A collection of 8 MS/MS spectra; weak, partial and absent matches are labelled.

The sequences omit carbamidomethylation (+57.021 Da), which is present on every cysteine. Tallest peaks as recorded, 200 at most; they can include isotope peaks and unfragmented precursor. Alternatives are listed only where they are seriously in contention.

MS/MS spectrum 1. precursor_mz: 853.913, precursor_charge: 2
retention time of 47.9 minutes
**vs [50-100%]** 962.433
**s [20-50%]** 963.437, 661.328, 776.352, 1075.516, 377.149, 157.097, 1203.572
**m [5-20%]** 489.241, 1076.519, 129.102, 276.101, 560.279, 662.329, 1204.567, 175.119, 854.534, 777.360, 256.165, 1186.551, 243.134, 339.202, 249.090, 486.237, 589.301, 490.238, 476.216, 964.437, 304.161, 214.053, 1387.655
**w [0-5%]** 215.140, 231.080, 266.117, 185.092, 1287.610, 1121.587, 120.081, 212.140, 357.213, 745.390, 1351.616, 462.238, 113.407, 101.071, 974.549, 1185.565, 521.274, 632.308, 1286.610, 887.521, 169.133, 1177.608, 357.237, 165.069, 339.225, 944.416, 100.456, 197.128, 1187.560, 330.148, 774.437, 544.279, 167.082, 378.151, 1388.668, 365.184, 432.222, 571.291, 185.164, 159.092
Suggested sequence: (carb)-LVTM(ox)QIWDTAGQER (0.90)
Chemical formula: C72H115N21O25S
Interpreted peaks:
962.433 y8+
963.437 y8+ isotope
661.328 y6+
776.352 y7+
1075.516 y9+
377.149 TM(ox)Q internal
157.097 b1+
1203.572 y10+
489.241 y4+
1076.519 y9+ isotope
129.102 a1+
276.101 M(ox)Q internal
560.279 y5+
662.329 y6+ isotope
1204.567 y10+ isotope
175.119 y1+
777.360 y7+ isotope
256.165 b2+
1186.551 y10-NH3+
339.202 b3-H2O+
249.090 TM(ox) internal
486.237 b4-H2O+
476.216 VTM(ox)Q internal
964.437 y8+ 2nd isotope
304.161 y2+
1387.655 y12-CH4SO+
231.080 TM(ox)-H2O internal
1287.610 y11-CH4SO+ isotope
357.213 b3+
745.390 b6+
101.071 immonium Q
1185.565 y10-H2O+
632.308 b5+
1286.610 y11-CH4SO+
944.416 y8-H2O+
1187.560 y10-NH3+ isotope
378.151 TM(ox)Q internal isotope
1388.668 y12-CH4SO+ isotope
432.222 y3+
159.092 immonium W

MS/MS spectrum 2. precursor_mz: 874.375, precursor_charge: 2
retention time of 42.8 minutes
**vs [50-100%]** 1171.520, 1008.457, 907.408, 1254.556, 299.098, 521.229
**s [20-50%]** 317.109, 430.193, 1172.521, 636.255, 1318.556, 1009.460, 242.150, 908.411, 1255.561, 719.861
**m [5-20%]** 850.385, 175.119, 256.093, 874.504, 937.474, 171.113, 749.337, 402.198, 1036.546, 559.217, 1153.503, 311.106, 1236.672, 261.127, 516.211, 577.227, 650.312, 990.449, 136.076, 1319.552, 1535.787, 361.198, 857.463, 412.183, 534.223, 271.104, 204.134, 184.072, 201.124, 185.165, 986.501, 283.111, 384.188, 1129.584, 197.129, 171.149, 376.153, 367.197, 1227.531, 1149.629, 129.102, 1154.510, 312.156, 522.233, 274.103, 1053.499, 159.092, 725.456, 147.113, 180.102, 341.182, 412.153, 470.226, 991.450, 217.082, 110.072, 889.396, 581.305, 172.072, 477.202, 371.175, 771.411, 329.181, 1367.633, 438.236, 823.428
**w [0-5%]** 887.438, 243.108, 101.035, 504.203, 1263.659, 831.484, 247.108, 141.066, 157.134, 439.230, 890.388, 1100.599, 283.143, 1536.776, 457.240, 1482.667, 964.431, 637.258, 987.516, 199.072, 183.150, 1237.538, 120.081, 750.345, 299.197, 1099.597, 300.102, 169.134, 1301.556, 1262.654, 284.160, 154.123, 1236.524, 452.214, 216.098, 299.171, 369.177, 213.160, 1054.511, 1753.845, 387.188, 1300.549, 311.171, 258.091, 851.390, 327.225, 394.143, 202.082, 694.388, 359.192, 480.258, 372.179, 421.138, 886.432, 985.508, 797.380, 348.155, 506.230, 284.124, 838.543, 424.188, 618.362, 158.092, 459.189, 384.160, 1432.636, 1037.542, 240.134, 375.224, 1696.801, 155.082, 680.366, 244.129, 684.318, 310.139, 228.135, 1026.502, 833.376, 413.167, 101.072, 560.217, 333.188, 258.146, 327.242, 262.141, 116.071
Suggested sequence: (carb)-GTDIM(ox)YTGTLDCWR (0.85)
Chemical formula: C73H110N20O26S2
Interpreted peaks:
1171.520 y9+
1008.457 y8+
907.408 y7+
1254.556 y10-CH4SO+
299.098 b3-H2O+
521.229 y3+
317.109 b3+
430.193 b4+
1172.521 y9+ isotope
636.255 y4+
1318.556 y10+
1009.460 y8+ isotope
908.411 y7+ isotope
1255.561 y10-CH4SO+ isotope
850.385 y6+
175.119 y1+
749.337 y5+
402.198 a4+
559.217 b5-H2O+
1153.503 y9-H2O+
311.106 M(ox)Y internal
261.127 IM(ox) internal
577.227 b5+
990.449 y8-H2O+
136.076 immonium Y
1319.552 y10+ isotope
361.198 y2+
412.183 b4-H2O+
184.072 b2-H2O+
283.111 M(ox)Y-CO internal
376.153 DIM(ox) internal
1154.510 y9-H2O+ isotope
522.233 y3+ isotope
159.092 immonium W
412.153 M(ox)YT internal
991.450 y8-H2O+ isotope
217.082 TD internal
889.396 y7-H2O+
477.202 TDIM(ox) internal
1367.633 y11-CH4SO+
101.035 b1+
504.203 y3-NH3+
890.388 y7-NH3+
1482.667 y12-CH4SO+
637.258 y4+ isotope
199.072 TD-H2O internal
750.345 y5+ isotope
300.102 b3-H2O+ isotope
1301.556 y10-H2O+ isotope
387.188 GTLD internal
1300.549 y10-H2O+
851.390 y6+ isotope
394.143 M(ox)YT-H2O internal
202.082 b2+
424.188 IM(ox)Y internal
158.092 y1-NH3+
560.217 b5-H2O+ isotope

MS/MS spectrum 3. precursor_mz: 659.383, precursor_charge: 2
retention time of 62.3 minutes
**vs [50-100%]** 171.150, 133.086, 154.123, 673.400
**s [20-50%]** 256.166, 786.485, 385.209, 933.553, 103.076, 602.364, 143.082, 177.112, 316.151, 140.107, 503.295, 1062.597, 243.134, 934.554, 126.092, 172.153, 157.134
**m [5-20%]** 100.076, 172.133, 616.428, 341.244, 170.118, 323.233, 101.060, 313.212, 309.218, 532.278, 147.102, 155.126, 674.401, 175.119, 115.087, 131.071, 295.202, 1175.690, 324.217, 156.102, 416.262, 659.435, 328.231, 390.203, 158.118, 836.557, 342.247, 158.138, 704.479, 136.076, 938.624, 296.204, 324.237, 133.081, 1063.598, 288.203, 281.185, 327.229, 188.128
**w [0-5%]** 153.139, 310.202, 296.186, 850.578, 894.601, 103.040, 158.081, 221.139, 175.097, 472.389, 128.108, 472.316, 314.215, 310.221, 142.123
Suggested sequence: (carb)-VLEFIAVSQLR (0.90)
Chemical formula: C60H100N16O17
Interpreted peaks:
673.400 y6+
256.166 b2+
786.485 y7+
385.209 b3+
933.553 y8+
602.364 y5+
143.082 b1+
503.295 y4+
1062.597 y9+
934.554 y8+ isotope
532.278 b4+
674.401 y6+ isotope
175.119 y1+
115.087 a1+
1175.690 y10+
416.262 y3+
390.203 LEF internal
1063.598 y9+ isotope
288.203 y2+

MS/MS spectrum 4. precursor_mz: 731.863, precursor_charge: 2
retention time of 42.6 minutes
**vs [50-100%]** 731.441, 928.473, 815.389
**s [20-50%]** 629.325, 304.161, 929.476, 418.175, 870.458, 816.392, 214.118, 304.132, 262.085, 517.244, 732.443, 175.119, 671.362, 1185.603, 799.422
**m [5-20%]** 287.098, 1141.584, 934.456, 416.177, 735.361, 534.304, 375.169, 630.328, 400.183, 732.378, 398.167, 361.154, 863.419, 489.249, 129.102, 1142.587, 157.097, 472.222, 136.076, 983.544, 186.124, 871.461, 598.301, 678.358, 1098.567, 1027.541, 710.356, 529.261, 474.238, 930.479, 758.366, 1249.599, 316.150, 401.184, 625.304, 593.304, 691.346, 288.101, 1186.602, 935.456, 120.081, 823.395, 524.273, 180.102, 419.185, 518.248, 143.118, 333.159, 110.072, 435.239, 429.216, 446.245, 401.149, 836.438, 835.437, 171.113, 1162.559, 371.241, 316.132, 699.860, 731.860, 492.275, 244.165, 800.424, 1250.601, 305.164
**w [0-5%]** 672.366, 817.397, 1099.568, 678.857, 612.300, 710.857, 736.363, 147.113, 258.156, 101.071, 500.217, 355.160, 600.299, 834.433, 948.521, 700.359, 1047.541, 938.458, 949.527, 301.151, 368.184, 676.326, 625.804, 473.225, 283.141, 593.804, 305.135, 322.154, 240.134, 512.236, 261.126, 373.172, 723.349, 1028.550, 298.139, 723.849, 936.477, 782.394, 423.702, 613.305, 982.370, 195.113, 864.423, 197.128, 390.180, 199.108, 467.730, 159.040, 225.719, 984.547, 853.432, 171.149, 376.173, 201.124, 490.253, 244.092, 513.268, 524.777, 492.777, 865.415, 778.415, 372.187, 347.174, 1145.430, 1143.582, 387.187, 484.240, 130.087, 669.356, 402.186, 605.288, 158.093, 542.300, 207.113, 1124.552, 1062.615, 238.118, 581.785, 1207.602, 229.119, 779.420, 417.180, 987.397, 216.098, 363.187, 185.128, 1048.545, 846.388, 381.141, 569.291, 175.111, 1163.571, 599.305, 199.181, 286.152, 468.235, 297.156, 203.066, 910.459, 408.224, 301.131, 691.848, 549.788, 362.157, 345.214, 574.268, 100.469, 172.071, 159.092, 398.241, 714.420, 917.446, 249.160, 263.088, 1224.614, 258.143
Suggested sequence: (carb)-GISDLAQHYLM(ox)R (0.80)
Interpreted peaks:
870.458 y7-CH4SO+
214.118 b2+
175.119 y1+
671.362 y5-CH4SO+
1185.603 y10-CH4SO+
799.422 y6-CH4SO+
934.456 y7+
416.177 b4+
735.361 y5+
534.304 y4-CH4SO+
398.167 b4-H2O+
863.419 y6+
136.076 immonium Y
983.544 y8-CH4SO+
186.124 a2+
871.461 y7-CH4SO+ isotope
598.301 y4+
1098.567 y9-CH4SO+
529.261 b5+
1249.599 y10+
316.150 ISD internal
625.304 y10++
593.304 y10-CH4SO++
1186.602 y10-CH4SO+ isotope
935.456 y7+ isotope
524.273 y8++
110.072 immonium H
435.239 y3+
1162.559 y9+
371.241 y3-CH4SO+
699.860 precursor-CH4SO++
731.860 precursor++
492.275 y8-CH4SO++
800.424 y6-CH4SO+ isotope
1250.601 y10+ isotope
672.366 y5-CH4SO+ isotope
1099.568 y9-CH4SO+ isotope
736.363 y5+ isotope
258.156 y2-CH4SO+
101.071 immonium Q
600.299 b6+
700.359 precursor-CH4SO++ isotope
1047.541 y8+
301.151 b3+
625.804 y10++ isotope
283.141 b3-H2O+
593.804 y10-CH4SO++ isotope
322.154 y2+
723.349 precursor-NH3++
298.139 ISD-H2O internal
723.849 precursor-NH3++ isotope
423.702 y6-NH3++
864.423 y6+ isotope
467.730 y7++
984.547 y8-CH4SO+ isotope
524.777 y8++ isotope
492.777 y8-CH4SO++ isotope
865.415 b8+
387.187 SDLA internal
158.093 y1-NH3+
581.785 y9++
417.180 b4+ isotope
1048.545 y8+ isotope
846.388 y6-NH3+
1163.571 y9+ isotope
599.305 y4+ isotope
468.235 y7++ isotope
549.788 y9-CH4SO++

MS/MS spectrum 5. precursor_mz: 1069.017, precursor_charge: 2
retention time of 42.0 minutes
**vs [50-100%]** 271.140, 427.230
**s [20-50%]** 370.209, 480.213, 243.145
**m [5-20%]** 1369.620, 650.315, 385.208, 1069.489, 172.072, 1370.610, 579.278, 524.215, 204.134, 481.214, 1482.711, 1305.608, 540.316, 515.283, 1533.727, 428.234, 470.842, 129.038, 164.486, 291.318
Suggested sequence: (carb)-GAVVGIDLGTTNSCVAVM(ox)EGK (0.90)
Chemical formula: C87H149N25O33S2
Interpreted peaks:
271.140 b3+
427.230 b5+
370.209 b4+
480.213 y4+
243.145 a3+
1369.620 y13+
650.315 y6+
385.208 VGID internal
172.072 b2+
579.278 y5+
204.134 y2+
481.214 y4+ isotope
1305.608 y13-CH4SO+
540.316 b6+
515.283 y5-CH4SO+
1533.727 y15-CH4SO+
428.234 b5+ isotope

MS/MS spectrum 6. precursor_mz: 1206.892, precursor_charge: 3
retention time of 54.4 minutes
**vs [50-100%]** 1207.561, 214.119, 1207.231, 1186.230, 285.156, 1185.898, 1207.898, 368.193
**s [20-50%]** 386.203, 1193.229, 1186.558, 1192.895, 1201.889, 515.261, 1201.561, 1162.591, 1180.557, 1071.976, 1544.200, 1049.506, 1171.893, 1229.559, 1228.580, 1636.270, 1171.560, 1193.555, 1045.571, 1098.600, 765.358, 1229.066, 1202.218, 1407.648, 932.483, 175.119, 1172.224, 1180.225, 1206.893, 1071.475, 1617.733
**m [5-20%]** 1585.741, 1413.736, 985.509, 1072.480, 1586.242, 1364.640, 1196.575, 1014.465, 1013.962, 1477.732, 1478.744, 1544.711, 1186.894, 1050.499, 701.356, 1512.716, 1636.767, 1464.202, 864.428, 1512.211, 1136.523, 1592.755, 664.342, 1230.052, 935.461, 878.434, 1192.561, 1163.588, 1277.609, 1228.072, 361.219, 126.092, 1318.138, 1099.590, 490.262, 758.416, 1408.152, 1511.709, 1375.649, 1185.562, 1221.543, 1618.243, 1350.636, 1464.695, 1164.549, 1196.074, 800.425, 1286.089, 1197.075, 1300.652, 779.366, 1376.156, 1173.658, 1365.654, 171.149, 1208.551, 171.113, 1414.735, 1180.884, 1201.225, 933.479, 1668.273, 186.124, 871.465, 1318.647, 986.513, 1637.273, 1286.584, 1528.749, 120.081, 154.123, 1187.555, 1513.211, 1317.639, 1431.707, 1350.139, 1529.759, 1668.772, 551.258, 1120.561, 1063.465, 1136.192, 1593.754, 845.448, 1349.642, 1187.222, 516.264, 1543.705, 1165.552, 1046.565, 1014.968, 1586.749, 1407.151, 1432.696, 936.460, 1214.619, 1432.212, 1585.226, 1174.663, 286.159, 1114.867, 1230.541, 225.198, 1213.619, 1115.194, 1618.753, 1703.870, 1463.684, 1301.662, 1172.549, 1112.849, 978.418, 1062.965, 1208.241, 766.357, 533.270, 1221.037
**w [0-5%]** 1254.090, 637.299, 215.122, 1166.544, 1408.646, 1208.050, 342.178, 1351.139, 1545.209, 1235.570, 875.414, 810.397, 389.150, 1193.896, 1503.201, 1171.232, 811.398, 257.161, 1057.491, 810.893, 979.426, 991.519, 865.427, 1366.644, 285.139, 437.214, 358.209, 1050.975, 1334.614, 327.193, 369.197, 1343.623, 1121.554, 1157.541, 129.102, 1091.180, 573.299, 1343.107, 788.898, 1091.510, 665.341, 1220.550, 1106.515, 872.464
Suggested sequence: (carb)-GLATFCLDKDALRDEYDDLSDLNAVQM(ox)ESVR (0.90)
Chemical formula: C151H240N42O57S2
Interpreted peaks:
1207.561 precursor+++ 2nd isotope
214.119 b2+
1207.231 precursor+++ isotope
285.156 b3+
1207.898 precursor+++ 3rd isotope
368.193 b4-H2O+
386.203 b4+
1201.889 precursor-NH3+++ 2nd isotope
515.261 b5-H2O+
1201.561 precursor-NH3+++ isotope
1162.591 y10+
1071.976 b18++ isotope
1544.200 y26++ isotope
1049.506 b9+
1228.580 y21++ isotope
765.358 y6+
1202.218 precursor-NH3+++ 3rd isotope
1407.648 y24++ isotope
175.119 y1+
1206.893 precursor+++
1071.475 b18++
1413.736 y13-CH4SO+
985.509 y9-CH4SO+
1072.480 b18++ 2nd isotope
1364.640 y12+
1196.575 y21-CH4SO++ isotope
1014.465 b17++ isotope
1013.962 b17++
1477.732 y13+
1478.744 y13+ isotope
1544.711 y26++ 2nd isotope
701.356 y6-CH4SO+
1512.716 y26-CH4SO++ 2nd isotope
864.428 y7+
1512.211 y26-CH4SO++ isotope
1592.755 y14+
935.461 y8+
1192.561 y20++
1163.588 y10+ isotope
1277.609 y11+
1228.072 y21++
361.219 y3+
1318.138 y23-CH4SO++ isotope
490.262 y4+
1408.152 y24++ 2nd isotope
1511.709 y26-CH4SO++
1185.562 precursor-CH4SO+++
1350.636 y23++ 2nd isotope
1164.549 b10+
1196.074 y21-CH4SO++
800.425 y7-CH4SO+
1197.075 y21-CH4SO++ 2nd isotope
1300.652 y12-CH4SO+
1365.654 y12+ isotope
171.113 AV internal
1414.735 y13-CH4SO+ isotope
1201.225 precursor-NH3+++
186.124 a2+
871.465 y8-CH4SO+
1318.647 y23-CH4SO++ 2nd isotope
986.513 y9-CH4SO+ isotope
120.081 immonium F
1513.211 y26-CH4SO++ 3rd isotope
1317.639 y23-CH4SO++
1350.139 y23++ isotope
1063.465 b18-NH3++ isotope
1593.754 y14+ isotope
1349.642 y23++
516.264 b5-H2O+ isotope
1543.705 y26++
1165.552 b10+ isotope
1014.968 b17++ 2nd isotope
1407.151 y24++
936.460 y8+ isotope
286.159 b3+ isotope
1213.619 y11-CH4SO+
1463.684 y25++
1301.662 y12-CH4SO+ isotope
1062.965 b18-NH3++
766.357 y6+ isotope
533.270 b5+
637.299 y5+
215.122 b2+ isotope
1408.646 y24++ 3rd isotope
1351.139 y23++ 3rd isotope
1545.209 y26++ 3rd isotope
1235.570 b11+
810.397 b14++
389.150 CLD internal
811.398 b14++ 2nd isotope
257.161 a3+
810.893 b14++ isotope
865.427 y7+ isotope
358.209 a4+
369.197 b4-H2O+ isotope
573.299 y5-CH4SO+
1220.550 b21-NH3++
872.464 y8-CH4SO+ isotope

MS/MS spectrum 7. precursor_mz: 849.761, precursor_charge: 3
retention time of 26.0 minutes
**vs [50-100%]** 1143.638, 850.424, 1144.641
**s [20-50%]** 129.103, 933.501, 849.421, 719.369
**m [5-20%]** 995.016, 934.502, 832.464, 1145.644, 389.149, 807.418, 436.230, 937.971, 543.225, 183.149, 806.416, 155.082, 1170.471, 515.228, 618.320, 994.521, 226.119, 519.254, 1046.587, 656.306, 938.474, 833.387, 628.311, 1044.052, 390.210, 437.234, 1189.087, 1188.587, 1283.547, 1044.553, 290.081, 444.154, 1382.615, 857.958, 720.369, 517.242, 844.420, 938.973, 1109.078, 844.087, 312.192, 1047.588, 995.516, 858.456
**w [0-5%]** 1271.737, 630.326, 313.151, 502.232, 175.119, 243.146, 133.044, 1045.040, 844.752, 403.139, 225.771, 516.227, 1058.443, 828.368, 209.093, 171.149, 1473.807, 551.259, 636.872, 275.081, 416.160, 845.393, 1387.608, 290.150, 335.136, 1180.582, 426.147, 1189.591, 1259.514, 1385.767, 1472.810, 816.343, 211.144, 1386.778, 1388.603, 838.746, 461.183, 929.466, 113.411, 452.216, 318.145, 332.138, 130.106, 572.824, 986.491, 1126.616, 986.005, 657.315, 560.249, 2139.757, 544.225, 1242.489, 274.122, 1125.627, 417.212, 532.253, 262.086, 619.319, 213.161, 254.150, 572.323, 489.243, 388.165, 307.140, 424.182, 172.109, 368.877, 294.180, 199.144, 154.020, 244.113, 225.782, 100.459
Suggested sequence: (carb)-KCEVLCNQSNKPITLTVEQSR (0.90)
Chemical formula: C104H179N33O37S2
Interpreted peaks:
1143.638 y10+
1144.641 y10+ isotope
933.501 y8+
719.369 y6+
995.016 y17++ isotope
934.502 y8+ isotope
1145.644 y10+ 2nd isotope
389.149 CEV internal
937.971 y16++
543.225 b4-NH3+
183.149 PI-CO internal
618.320 y5+
994.521 y17++
519.254 y4+
1046.587 y9+
656.306 b5-NH3+
938.474 y16++ isotope
1044.052 y18++
390.210 y3+
1189.087 y20++ isotope
1188.587 y20++
1044.553 y18++ isotope
290.081 CE internal
444.154 b3-NH3+
857.958 y15++
720.369 y6+ isotope
844.420 precursor-NH3+++ isotope
938.973 y16++ 2nd isotope
844.087 precursor-NH3+++
312.192 PIT internal
1047.588 y9+ isotope
995.516 y17++ 2nd isotope
858.456 y15++ isotope
1271.737 y11+
502.232 y4-NH3+
175.119 y1+
243.146 NK internal
133.044 immonium C(cam)
844.752 precursor-NH3+++ 2nd isotope
403.139 CNQ internal
516.227 LCNQ internal
1058.443 b8-NH3+
1473.807 y13+ isotope
275.081 CN internal
1387.608 b11-NH3+
1189.591 y20++ 2nd isotope
1259.514 b10-NH3+
1385.767 y12+
1472.810 y13+
816.343 b6-NH3+
211.144 PI internal
1386.778 y12+ isotope
1388.603 b11-NH3+ isotope
461.183 b3+
929.466 y16-NH3++
332.138 b2+
572.824 y10++ isotope
1126.616 y10-NH3+
986.005 y17-NH3++
657.315 b5-NH3+ isotope
560.249 b4+
544.225 b4-NH3+ isotope
274.122 LC internal
1125.627 y10-H2O+
532.253 a4+
262.086 CE-CO internal
619.319 y5+ isotope
213.161 VL internal
572.323 y10++
388.165 LCN internal
172.109 b1+
294.180 PIT-H2O internal

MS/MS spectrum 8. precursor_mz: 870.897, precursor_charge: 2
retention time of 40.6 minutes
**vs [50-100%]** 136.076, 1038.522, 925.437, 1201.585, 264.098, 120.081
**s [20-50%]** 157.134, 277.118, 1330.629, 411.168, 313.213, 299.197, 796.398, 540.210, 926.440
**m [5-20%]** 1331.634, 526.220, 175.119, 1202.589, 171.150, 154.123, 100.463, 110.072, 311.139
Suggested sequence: (carb)-GYFEYIEENKYSR (0.80)
Interpreted peaks:
136.076 immonium Y
1038.522 y8+
925.437 y7+
1201.585 y9+
264.098 b2+
120.081 immonium F
277.118 FE internal
1330.629 y10+
411.168 b3+
796.398 y6+
540.210 b4+
926.440 y7+ isotope
1331.634 y10+ isotope
175.119 y1+
1202.589 y9+ isotope
311.139 YF internal

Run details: The specimen is from Mus musculus. The sample: strain: NIH3T3; material: cell lysate; extract: biotinylated 20(S)-hydroxycholesterol probe pulldown. The sample was digested using trypsin. The technique used to fragment the peptides was HCD.